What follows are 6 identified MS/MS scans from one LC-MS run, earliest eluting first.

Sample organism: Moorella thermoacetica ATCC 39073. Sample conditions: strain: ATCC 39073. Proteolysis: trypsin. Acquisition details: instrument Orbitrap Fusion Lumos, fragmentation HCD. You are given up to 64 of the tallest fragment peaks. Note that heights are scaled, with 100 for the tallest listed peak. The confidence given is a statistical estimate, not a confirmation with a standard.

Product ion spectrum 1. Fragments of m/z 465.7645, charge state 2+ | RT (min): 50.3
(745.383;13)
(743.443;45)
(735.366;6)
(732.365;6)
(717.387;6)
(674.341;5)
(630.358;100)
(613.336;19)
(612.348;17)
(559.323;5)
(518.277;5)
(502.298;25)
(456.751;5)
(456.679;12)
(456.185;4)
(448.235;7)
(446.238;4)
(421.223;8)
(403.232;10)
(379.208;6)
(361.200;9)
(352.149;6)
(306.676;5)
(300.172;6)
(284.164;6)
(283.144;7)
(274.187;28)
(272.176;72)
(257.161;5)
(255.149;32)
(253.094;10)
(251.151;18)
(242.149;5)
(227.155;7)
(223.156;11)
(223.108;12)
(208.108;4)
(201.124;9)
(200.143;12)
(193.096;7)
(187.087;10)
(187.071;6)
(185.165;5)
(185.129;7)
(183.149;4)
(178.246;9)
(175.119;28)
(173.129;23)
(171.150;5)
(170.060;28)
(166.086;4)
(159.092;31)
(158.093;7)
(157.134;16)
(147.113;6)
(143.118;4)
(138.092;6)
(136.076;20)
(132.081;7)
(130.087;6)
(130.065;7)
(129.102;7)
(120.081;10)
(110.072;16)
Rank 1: WIQVEVR selected as M+1
Est. probability: 99%
Alternative assignments: -
Chemical formula: C43H68N12O11 | Intensity explained: 48% | Stretches of unproven order: none
Marked peaks: y1+ +R at 175.119, y2+ +V at 274.187, y3+ +E at 403.232, y4+ +V at 502.298, y5+ +Q at 630.358, y6+ +I at 743.443, b2+ +WI at 300.172, y1-NH3+ at 158.093, y2-NH3+ at 257.161, y5-H2O+ at 612.348, y5-NH3+ at 613.336, y5-H2O++ at 306.676, a2+ at 272.176, p-NH3++ at 456.751, int(IQ) at 242.149, imm. W at 159.092

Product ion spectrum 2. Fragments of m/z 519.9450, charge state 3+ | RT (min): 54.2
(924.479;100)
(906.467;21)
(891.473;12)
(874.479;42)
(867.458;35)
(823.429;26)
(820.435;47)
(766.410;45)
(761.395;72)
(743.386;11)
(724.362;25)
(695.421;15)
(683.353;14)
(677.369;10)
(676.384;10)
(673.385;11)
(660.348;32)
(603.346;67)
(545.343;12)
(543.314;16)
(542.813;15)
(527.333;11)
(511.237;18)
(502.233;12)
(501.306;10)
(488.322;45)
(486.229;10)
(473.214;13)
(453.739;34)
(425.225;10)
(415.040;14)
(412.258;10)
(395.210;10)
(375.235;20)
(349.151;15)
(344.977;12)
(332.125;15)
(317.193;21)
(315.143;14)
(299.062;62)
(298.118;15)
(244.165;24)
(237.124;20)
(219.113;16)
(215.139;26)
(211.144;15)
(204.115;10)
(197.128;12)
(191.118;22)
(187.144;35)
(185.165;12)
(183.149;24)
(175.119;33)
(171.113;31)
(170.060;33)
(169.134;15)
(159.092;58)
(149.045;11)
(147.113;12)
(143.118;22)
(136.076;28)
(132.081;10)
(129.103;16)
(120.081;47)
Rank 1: WQASPIITGAHTFK selected as M+1
Est. probability: 90%
Alternative assignments: -
Chemical formula: C73H109N19O19 | Intensity explained: 25% | Stretches of unproven order: W1-Q2, A3-S4, P5-I6, G9-F13
Marked peaks: y1+ +K at 147.113, y6+ at 660.348, y7+ +T at 761.395, y8+ +I at 874.479, y10++ +PI at 542.813, b2+ +WQ at 315.143, b4+ +AS at 473.214, b6+ +PI at 683.353, y1-H2O+ at 129.103, y7-H2O+ at 743.386, y13-NH3++ at 677.369, b2-NH3+ at 298.118, imm. F at 120.081, imm. W at 159.092, y10++ 13C at 543.314

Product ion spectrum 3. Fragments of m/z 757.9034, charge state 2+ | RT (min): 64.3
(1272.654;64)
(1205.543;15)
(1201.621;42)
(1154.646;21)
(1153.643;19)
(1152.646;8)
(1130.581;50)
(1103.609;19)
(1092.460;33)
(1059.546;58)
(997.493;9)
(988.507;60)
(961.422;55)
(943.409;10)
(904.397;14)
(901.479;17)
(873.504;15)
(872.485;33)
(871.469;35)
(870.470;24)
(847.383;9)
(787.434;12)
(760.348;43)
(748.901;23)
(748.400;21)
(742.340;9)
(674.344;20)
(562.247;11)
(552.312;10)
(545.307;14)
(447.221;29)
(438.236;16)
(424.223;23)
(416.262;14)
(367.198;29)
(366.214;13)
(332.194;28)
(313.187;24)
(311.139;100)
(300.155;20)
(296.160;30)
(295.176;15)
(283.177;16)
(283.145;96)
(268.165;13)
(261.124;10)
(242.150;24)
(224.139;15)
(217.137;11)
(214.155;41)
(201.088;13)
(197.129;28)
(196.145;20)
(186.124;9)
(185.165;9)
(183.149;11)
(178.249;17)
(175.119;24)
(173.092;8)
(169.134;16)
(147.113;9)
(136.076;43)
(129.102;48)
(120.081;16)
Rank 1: QLAAAASNLEEAVAR selected as M+1
Est. probability: 99%
Alternative assignments: -
Chemical formula: C63H108N20O23 | Intensity explained: 40% | Stretches of unproven order: Q1-L2, A12-A14
Marked peaks: y1+ +R at 175.119, y4+ +AVA at 416.262, y5+ +E at 545.307, y6+ +E at 674.344, y7+ +L at 787.434, y8+ +N at 901.479, y9+ +S at 988.507, y10+ +A at 1059.546, y11+ +A at 1130.581, y12+ +A at 1201.621, y13+ +A at 1272.654, b2+ +QL at 242.150, b3+ +A at 313.187, b2-H2O+ at 224.139, b3-H2O+ at 295.176, b3-NH3+ at 296.160, b4-H2O+ at 366.214, b4-NH3+ at 367.198, b5-NH3+ at 438.236, a2+ at 214.155, p-H2O++ at 748.400, int(EAV) at 300.155, p-H2O++ 13C at 748.901

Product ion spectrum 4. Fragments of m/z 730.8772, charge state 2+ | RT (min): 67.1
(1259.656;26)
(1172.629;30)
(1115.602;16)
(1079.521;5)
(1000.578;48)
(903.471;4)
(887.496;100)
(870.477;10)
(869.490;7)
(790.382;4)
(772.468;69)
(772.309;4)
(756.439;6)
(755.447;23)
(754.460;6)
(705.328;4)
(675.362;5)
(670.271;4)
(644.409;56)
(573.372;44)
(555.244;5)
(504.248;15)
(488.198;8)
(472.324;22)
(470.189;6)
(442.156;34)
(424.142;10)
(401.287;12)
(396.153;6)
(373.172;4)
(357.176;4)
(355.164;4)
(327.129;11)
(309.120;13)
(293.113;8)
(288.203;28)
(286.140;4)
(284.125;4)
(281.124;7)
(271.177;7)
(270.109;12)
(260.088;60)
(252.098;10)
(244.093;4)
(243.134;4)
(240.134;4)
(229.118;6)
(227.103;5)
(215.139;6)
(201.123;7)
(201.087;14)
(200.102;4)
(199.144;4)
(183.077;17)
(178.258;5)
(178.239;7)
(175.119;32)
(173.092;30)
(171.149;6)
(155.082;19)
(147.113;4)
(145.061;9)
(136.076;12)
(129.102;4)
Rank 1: EASGDLDQATAILR selected as M+1
Est. probability: 99%
Alternative assignments: -
Chemical formula: C60H102N18O24 | Intensity explained: 78% | Stretches of unproven order: E1-A2
Marked peaks: y1+ +R at 175.119, y2+ +L at 288.203, y3+ +I at 401.287, y4+ +A at 472.324, y5+ +T at 573.372, y6+ +A at 644.409, y7+ +Q at 772.468, y8+ +D at 887.496, y9+ +L at 1000.578, y10+ +D at 1115.602, y11+ +G at 1172.629, y12+ +S at 1259.656, b2+ +EA at 201.087, y2-NH3+ at 271.177, y7-H2O+ at 754.460, y7-NH3+ at 755.447, y8-H2O+ at 869.490, b2-H2O+ at 183.077, b3-H2O+ at 270.109, b4-H2O+ at 327.129, b5-H2O+ at 442.156, b6-H2O+ at 555.244, b7-H2O+ at 670.271, a2+ at 173.092, int(SG) at 145.061, int(QA) at 200.102, int(DL-CO) at 201.123, int(DL) at 229.118, int(DQ) at 244.093, int(SGD) at 260.088, int(GDL) at 286.140, int(LDQ) at 357.176, int(SGDL) at 373.172

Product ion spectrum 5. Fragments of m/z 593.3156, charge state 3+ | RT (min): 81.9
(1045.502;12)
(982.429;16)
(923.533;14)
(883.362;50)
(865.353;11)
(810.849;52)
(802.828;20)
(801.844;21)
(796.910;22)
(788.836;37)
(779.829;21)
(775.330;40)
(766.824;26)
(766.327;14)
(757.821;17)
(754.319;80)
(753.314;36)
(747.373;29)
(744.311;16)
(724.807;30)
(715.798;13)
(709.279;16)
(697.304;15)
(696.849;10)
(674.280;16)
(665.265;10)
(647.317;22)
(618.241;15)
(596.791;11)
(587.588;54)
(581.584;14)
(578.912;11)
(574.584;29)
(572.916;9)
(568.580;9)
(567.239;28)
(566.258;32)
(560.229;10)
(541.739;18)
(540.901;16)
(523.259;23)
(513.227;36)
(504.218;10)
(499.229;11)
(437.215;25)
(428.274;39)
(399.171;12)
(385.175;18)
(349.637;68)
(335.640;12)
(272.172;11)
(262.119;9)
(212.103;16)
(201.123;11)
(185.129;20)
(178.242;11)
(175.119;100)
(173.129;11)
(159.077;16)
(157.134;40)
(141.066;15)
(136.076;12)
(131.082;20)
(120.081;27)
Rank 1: AIVTVTFPFEEDPRR selected as M+1
Est. probability: 99%
Alternative assignments: -
Chemical formula: C81H125N21O24 | Intensity explained: 25% | Stretches of unproven order: A1-I2, P8-D12, P13-R14
Marked peaks: y1+ +R at 175.119, y3+ +PR at 428.274, y8+ at 1045.502, y8++ at 523.259, y9++ +F at 596.791, y10++ +T at 647.317, y11++ +V at 696.849, y12++ +T at 747.373, y13++ +V at 796.910, b2+ +AI at 185.129, a2+ at 157.134, int(PFEED) at 618.241, imm. F at 120.081

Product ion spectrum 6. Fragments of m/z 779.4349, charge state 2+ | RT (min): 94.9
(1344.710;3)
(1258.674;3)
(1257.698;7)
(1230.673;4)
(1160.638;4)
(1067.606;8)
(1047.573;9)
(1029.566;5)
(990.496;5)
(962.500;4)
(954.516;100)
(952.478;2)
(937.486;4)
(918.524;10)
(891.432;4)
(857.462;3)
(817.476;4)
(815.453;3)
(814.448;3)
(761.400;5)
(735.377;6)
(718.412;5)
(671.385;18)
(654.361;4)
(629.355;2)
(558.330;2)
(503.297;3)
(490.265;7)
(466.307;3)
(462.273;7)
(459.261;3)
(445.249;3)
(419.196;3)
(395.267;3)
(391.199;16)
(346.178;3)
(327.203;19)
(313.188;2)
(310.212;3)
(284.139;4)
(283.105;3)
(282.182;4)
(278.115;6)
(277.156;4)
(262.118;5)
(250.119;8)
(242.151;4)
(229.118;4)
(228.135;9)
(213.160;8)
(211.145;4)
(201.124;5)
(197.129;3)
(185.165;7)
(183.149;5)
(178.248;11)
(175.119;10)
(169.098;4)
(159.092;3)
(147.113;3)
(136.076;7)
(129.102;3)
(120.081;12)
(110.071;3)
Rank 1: VLNYLPWPATNIR selected as M+1
Est. probability: 99%
Alternative assignments: -
Chemical formula: C74H113N19O18 | Intensity explained: 63% | Stretches of unproven order: V1-L2, P8-A9, T10-I12
Marked peaks: y1+ +R at 175.119, y4+ +TNI at 503.297, y6+ +PA at 671.385, y7+ +W at 857.462, y8+ +P at 954.516, y9+ +L at 1067.606, y10+ +Y at 1230.673, y11+ +N at 1344.710, b2+ +VL at 213.160, b3+ +N at 327.203, b4+ +Y at 490.265, y6-NH3+ at 654.361, y8-NH3+ at 937.486, a2+ at 185.165, a4+ at 462.273, int(PA) at 169.098, int(LP-CO) at 183.149, int(LP) at 211.145, int(LN) at 228.135, int(NY-CO) at 250.119, int(YL) at 277.156, int(NY) at 278.115, int(PW) at 284.139, int(LNY) at 391.199, imm. Y at 136.076, imm. W at 159.092